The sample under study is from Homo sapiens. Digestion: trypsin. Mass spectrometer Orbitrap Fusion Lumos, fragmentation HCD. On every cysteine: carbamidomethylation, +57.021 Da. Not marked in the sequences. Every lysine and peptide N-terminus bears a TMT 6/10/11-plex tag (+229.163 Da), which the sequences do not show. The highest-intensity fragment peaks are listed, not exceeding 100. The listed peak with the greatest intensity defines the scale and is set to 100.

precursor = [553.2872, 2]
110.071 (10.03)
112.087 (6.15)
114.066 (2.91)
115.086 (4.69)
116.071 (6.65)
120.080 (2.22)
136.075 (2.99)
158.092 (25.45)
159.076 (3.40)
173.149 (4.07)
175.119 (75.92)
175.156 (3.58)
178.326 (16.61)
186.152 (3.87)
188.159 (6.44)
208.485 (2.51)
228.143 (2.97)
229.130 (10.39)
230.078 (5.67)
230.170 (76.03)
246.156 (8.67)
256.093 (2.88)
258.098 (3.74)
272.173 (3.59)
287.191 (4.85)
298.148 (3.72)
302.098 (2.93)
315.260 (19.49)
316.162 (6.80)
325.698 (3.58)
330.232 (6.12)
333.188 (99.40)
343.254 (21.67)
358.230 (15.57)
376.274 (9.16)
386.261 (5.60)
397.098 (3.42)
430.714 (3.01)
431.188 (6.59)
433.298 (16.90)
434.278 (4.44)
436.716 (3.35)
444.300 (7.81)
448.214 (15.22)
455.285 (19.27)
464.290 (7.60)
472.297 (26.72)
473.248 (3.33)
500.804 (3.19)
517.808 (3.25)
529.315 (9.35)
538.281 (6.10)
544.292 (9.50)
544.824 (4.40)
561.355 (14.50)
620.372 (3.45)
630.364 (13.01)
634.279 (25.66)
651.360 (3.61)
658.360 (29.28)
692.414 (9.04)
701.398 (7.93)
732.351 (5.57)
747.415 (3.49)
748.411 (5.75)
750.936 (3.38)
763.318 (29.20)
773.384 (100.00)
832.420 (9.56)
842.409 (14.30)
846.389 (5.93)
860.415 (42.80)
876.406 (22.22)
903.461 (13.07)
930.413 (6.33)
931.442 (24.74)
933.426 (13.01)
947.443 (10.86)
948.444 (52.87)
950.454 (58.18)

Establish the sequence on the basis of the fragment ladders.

The precursor m/z of 553.2872 at charge 2+ translates to a neutral mass of 1104.560 Da.

y series from the C-terminal end, starting value H2O + H+ (19.018):
y1 175.119: +156.101 = R
y2 246.156: +71.037 = A
y3 333.188: +87.032 = S
y4 448.214: +115.026 = D
y(n) 634.279: +186.065 = tentatively W, or A + D, or E + G, order unknown
y(n) 763.318: +129.039 = E
Mass difference, last y ion to MH+: 342.25 = L/I with the terminal +229.16

b ladder as read from the N-terminus, with a proton (1.007) as the base:
b1 343.254: +342.247 = L/I with the terminal +229.16
b2 472.297: +129.043 = E
b3 529.315: +57.018 = G
b4 658.360: +129.045 = E
b5 773.384: +115.024 = D
b6 860.415: +87.031 = S
From the last b ion up to MH+ less water: 227.14 = tentatively A + R, or L/I + N, or Q + V, order unknown

Sequence matched: LEGEDSAR (theoretical mass 1104.561 Da). Caveat: nothing in these steps tells L from I.

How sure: confident
Labelled peaks: Imm-R-NH3 (112.087); y_1-NH3 (158.092); internal SA (159.076); y_1 (175.119); y_2-NH3 (229.130); intact tag (230.170); y_2 (246.156); internal GED (302.098); a_1 (315.260); y_3-NH3 (316.162); y_3 (333.188); b_1 (343.254); y_4-NH3 (431.188); a_2 (444.300); y_4 (448.214); b_2 (472.297); b_3 (529.315); a_4 (630.364); y_6 (634.279); b_4 (658.360); y_7 (763.318); b_5 (773.384); a_6 (832.420); b_6-H2O (842.409); b_6 (860.415)